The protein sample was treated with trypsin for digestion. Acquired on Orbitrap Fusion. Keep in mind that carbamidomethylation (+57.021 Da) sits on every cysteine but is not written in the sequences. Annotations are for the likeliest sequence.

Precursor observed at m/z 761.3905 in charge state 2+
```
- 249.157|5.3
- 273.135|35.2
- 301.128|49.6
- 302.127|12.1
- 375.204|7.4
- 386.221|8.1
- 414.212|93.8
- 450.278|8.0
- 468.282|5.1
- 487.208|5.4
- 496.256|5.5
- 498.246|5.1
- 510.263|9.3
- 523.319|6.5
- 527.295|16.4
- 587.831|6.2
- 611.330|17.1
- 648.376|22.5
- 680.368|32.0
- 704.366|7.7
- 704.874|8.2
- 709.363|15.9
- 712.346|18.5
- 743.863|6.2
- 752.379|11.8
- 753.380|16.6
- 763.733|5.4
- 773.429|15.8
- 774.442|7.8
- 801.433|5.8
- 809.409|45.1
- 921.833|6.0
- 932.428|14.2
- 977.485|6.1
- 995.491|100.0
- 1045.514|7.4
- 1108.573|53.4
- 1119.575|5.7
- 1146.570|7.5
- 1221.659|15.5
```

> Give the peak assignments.
450.278: y3+ | 680.368: y5+ | 809.409: y6+ | 995.491: y7+ | 498.246: y7++ | 1108.573: y8+ | 1221.659: y9+ | 611.330: y9++ | 704.366: y10++ | 301.128: b2+ | 414.212: b3+ | 527.295: b4+ | 977.485: y7-H2O+ | 510.263: b4-NH3+ | 273.135: a2+ | 386.221: a3+ | 752.379: precursor-H2O++ | 704.874: y10++ iso1

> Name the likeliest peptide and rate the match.
NWLIWETEFKR (firm, 99%)
Another precursor seems to contribute: LNFTLGYSYLDSK, charge 2, m/z 760.88; its peaks: 375.204: b3+ | 712.346: y6+ | 932.428: y8+ | 1045.514: y9+